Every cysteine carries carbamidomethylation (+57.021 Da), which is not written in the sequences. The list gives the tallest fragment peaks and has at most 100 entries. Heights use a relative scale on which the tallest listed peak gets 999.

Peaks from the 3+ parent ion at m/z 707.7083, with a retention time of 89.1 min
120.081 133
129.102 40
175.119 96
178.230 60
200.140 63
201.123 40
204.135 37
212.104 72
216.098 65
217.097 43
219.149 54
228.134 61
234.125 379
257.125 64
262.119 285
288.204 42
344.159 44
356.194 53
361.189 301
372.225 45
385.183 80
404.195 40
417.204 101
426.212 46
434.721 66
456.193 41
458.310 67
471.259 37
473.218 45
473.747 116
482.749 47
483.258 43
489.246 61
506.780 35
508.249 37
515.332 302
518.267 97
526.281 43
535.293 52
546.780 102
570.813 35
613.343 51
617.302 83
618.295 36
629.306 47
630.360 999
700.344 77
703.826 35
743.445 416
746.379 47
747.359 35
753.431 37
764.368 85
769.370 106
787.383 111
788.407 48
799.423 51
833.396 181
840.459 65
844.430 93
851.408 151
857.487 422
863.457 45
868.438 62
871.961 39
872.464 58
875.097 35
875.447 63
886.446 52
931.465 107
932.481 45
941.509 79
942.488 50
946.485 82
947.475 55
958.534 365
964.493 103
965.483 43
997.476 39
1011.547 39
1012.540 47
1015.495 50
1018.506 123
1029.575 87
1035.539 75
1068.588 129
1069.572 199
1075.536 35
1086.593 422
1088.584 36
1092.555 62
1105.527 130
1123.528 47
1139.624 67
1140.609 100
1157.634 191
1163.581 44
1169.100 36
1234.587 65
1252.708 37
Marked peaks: y1 +R 175.119 | y2 +L 288.204 | y4 +GL 458.310 | y5 +G 515.332 | y6 +N(+0.98) 630.360 | y7 +L 743.445 | y7++ 372.225 | y8 +N 857.487 | y9 +T 958.534 | y10 +A 1029.575 | y11 +G 1086.593 | y12 +A 1157.634 | b2 +NF 262.119 | b3 +V 361.189 | b4 +Q 489.246 | b5 +Q 617.302 | b6 +F 764.368 | b7 +S 851.408 | b8 +L 964.493 | b10 +AG 1092.555 | b11 +A 1163.581 | y8-NH3 840.459 | y9-NH3 941.509 | y9-NH3++ 471.259 | y10-NH3 1012.540 | y10-NH3++ 506.780 | y11-H2O 1068.588 | y11-NH3 1069.572 | y11-NH3++ 535.293 | y12-H2O 1139.624 | y12-NH3 1140.609 | y13-H2O 1252.708 | y17-H2O++ 871.961 | y17-NH3++ 872.464 | b3-NH3 344.159 | b7-H2O 833.396 | b8-H2O 946.485 | b9-NH3 1018.506 | a2 234.125 | int VQ-CO 200.140 | int SL 201.123 | int TN 216.098 | int VQ 228.134 | int QQ 257.125 | int VQQ 356.194 | int QQF 404.195 | immonium F 120.081
Peptide call: NFVQQFSLAGATNLN(+0.98)GGLLR
How sure: high
Alternative assignments: none
Modifications: deamidation on N15; Monoisotopic mass: 2120.1015 Da; Precursor error: +0.8 ppm; Intensity explained: 69%; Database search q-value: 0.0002; Precursor neutral mass: 2120.103 Da; Residues the ladder does not order: N1-F2, G17-L18

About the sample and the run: Proteins were digested with trypsin. The instrument was Orbitrap Fusion Lumos, and the fragmentation method was HCD.